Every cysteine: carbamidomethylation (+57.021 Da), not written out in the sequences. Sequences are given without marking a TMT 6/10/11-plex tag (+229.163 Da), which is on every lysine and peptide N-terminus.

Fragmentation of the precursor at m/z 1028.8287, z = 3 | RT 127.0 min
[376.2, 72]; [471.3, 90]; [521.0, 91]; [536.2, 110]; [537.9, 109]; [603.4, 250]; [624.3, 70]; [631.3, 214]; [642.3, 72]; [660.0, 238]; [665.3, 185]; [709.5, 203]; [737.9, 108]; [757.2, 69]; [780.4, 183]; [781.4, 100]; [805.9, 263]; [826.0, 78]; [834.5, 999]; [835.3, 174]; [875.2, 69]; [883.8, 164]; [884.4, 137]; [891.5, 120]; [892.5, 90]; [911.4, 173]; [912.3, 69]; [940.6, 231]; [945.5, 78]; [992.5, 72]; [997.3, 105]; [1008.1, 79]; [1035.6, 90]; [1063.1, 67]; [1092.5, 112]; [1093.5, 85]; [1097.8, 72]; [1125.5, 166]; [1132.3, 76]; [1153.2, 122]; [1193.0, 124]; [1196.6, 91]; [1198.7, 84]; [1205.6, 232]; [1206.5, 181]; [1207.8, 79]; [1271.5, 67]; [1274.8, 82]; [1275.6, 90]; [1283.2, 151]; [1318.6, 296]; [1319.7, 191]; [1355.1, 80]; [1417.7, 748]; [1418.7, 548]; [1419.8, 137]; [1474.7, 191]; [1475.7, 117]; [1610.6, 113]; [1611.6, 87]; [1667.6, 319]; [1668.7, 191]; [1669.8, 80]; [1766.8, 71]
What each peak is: 834.5 (y13++); 1417.7 (b11); 1418.7 (b11 iso1); 1667.6 (y13); 1318.6 (b10); 805.9 (y12++); 603.4 (b9++ or a3); 660.0 (b10++); 1205.6 (b9); 940.6 (y15++); 631.3 (b3); 709.5 (b11++); 1474.7 (b12); 1319.7 (b10 iso1); 1668.7 (y13 iso1); 665.3 (y3); 780.4 (y4); 1206.5 (b9 iso1); 911.4 (y5); 1125.5 (y7); 883.8 (y14++); 1153.2 (b20++); 891.5 (b5); 1475.7 (b12 iso1); 1610.6 (y12); 1092.5 (b8); 536.2 (y2); 737.9 (b12++); 997.3 (y16++); 781.4 (y4 iso1); 1196.6 (y8); 1035.6 (b7); 471.3 (b2); 1611.6 (y12 iso1); 1093.5 (b8 iso1); 1097.8 (y19++); 642.3 (y9++); 376.2 (y1); 1766.8 (y14); 912.3 (y5 iso1); 757.2 (y11++)
Ranked matches:
1. QICPYGSGIIVGPDDSAVDMDECK (confidence 99%)
Molecular formula: C125[13C]8H212N30[15N]2O45S3; Mass error: -0.4 ppm; Species: Homo sapiens; Measured neutral mass: 3083.464 Da; Order taken from the database: Q1-I2, P4-Y5, G6-S7, V18-D19

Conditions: The origin of the sample is Homo sapiens. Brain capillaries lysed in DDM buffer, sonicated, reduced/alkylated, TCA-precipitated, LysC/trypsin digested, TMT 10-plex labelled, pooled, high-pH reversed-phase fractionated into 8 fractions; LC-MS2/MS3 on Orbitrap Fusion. Peptides were produced with trypsin as the protease. Fragmentation was carried out by CID, with Orbitrap Fusion as the instrument. Low-resolution MS/MS; allow 0.5 m/z on fragment masses.